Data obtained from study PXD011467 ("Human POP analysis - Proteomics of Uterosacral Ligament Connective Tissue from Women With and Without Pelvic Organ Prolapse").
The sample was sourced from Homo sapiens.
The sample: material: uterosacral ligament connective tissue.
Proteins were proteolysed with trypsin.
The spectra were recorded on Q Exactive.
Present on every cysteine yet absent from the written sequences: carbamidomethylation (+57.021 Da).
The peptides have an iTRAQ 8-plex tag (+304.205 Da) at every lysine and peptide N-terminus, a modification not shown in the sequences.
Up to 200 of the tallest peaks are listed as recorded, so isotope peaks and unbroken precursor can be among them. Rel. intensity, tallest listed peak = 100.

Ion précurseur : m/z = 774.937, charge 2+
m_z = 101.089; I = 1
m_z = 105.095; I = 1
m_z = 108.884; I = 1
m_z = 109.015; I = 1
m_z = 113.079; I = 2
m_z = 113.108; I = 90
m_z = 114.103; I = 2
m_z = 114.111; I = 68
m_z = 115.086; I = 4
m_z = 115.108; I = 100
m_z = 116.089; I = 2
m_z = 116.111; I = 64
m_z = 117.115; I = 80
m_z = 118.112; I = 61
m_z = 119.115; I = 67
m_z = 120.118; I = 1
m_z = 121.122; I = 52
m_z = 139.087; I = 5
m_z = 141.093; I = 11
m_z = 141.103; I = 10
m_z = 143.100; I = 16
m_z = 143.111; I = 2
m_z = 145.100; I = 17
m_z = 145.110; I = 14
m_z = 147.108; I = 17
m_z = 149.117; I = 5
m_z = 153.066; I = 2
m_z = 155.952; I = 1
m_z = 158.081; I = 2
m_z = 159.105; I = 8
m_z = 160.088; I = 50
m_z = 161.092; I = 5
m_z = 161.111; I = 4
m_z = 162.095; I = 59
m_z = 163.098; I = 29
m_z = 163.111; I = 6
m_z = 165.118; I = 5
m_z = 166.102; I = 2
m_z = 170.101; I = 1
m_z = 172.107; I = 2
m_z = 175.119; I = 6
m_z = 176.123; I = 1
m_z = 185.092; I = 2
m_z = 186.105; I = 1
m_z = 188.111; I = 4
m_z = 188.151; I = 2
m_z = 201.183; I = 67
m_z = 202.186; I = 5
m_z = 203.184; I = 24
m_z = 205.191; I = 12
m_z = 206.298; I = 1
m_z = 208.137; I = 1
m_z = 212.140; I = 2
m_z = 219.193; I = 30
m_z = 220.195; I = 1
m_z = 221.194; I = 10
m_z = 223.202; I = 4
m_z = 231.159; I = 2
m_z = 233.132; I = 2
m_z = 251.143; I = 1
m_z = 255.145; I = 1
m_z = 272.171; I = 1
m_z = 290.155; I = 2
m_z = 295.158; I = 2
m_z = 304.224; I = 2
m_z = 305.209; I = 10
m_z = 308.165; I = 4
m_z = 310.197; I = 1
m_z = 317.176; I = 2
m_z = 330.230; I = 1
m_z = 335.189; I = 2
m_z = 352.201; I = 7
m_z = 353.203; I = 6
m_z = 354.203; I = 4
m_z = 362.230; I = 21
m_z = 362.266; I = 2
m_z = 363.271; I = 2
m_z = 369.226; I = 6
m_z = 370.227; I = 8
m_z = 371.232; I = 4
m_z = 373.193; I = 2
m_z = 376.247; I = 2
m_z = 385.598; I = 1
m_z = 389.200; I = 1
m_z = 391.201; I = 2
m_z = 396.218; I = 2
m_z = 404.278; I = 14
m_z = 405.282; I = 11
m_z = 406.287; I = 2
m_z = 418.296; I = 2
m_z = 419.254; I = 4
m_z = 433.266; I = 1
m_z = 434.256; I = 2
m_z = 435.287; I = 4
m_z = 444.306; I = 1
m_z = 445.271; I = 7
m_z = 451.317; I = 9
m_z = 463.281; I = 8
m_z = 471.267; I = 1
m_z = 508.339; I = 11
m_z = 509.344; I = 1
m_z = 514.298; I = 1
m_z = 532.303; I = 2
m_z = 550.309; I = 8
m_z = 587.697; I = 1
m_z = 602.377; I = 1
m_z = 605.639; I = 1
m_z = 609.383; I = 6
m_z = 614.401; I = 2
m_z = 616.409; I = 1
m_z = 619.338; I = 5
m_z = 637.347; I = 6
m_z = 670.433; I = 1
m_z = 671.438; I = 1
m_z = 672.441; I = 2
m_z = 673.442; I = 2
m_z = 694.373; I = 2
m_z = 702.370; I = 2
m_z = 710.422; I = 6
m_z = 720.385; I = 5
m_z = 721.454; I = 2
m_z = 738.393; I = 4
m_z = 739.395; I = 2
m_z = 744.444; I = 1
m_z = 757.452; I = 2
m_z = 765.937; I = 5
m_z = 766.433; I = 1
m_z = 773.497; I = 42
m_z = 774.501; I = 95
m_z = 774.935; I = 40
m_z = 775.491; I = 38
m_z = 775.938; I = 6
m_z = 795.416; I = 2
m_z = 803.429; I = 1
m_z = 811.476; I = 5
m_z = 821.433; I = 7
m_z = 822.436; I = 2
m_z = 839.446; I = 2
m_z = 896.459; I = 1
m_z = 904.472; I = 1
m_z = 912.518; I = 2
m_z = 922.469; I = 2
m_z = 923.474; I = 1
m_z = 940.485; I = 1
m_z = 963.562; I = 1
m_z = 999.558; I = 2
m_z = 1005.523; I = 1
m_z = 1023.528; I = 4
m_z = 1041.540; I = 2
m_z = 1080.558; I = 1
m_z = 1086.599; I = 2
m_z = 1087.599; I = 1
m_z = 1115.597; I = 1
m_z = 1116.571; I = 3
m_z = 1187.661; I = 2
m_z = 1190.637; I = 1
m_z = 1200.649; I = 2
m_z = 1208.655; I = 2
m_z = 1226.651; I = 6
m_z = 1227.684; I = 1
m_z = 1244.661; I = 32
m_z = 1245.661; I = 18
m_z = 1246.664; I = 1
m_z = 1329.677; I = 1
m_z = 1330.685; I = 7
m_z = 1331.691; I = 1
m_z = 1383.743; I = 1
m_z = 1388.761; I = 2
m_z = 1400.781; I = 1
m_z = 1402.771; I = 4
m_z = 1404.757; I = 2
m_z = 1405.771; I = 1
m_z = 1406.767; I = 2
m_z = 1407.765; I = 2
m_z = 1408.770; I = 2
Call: GTSSTTTTGK - confident
Modifications: only the fixed ones
Formula: C50[13C]14H113N17[15N]2O24
Calculated monoisotopic mass: 1547.8616 Da
Protein: Plasminogen (PLG, P00747)
Protein positions: 387-396
Precursor neutral mass: 1547.859 Da
Identified fragments:
- y1, 451.317
- y2, 508.339
- y3, 609.383
- y4, 710.422
- y5, 811.476
- y6, 912.518
- y7, 999.558
- y8, 1086.599
- y9, 1187.661
- b1, 362.230
- b2, 463.281
- b3, 550.309
- b4, 637.347
- b5, 738.393
- b6, 839.446
- b7, 940.485
- b8, 1041.540
- b2-H2O, 445.271
- b3-H2O, 532.303
- b4-H2O, 619.338
- b5-H2O, 720.385
- b6-H2O, 821.433
- b7-H2O, 922.469
- b8-H2O, 1023.528
- b9-H2O, 1080.558
- a2, 435.287
- precursor-H2O²⁺, 765.937
- precursor²⁺, 774.935
- reporter, 113.108
- reporter, 114.103
- reporter, 114.111
- reporter, 115.108
- reporter, 116.111
- reporter, 117.115
- reporter, 118.112
- reporter, 119.115
- reporter, 120.118
- reporter, 121.122
- y2 isotope, 509.344
- b5 isotope, 739.395
- precursor-H2O²⁺ isotope, 766.433
- b6-H2O isotope, 822.436
- b7-H2O isotope, 923.474
- y8 isotope, 1087.599